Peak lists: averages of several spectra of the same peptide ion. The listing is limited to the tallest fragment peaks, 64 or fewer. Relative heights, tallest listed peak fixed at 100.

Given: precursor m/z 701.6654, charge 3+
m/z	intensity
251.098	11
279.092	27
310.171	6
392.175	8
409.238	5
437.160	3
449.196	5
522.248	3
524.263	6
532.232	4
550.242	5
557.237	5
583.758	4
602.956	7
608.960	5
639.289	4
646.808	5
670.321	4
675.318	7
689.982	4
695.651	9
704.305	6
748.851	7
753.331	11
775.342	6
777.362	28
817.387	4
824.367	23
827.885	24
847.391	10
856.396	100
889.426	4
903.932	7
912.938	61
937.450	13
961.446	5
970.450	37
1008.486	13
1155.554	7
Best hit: YDIGTGFGHFAIANDDVYK - 0.99
Modified residues: none
Formula: C97H135N23O30
Theoretical neutral mass: 2101.9745 Da
Matched intensity: 92%
Backbone bonds with an ion: 17 of 18
Stretches of unproven order: Y18-K19
Fragment annotation:
- a2, 251.098
- b2, 279.092
- y2, 310.171
- b3, 392.175
- y3, 409.238
- b4, 449.196
- a5, 522.248
- y4, 524.263
- b5-H2O, 532.232
- b5, 550.242
- b11++, 583.758
- y17+++, 608.960
- y5, 639.289
- y11++, 646.808
- y12++, 675.318
- precursor-H2O+++, 695.651
- y13++, 748.851
- y6, 753.331
- y14++, 777.362
- y7, 824.367
- y15++, 827.885
- y16-H2O++, 847.391
- y16++, 856.396
- y17-H2O++, 903.932
- y17++, 912.938
- y8, 937.450
- y18-H2O++, 961.446
- y18++, 970.450
- y9, 1008.486
- y10, 1155.554

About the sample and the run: The origin of the sample is Zea mays. The technique used to fragment the peptides was CID.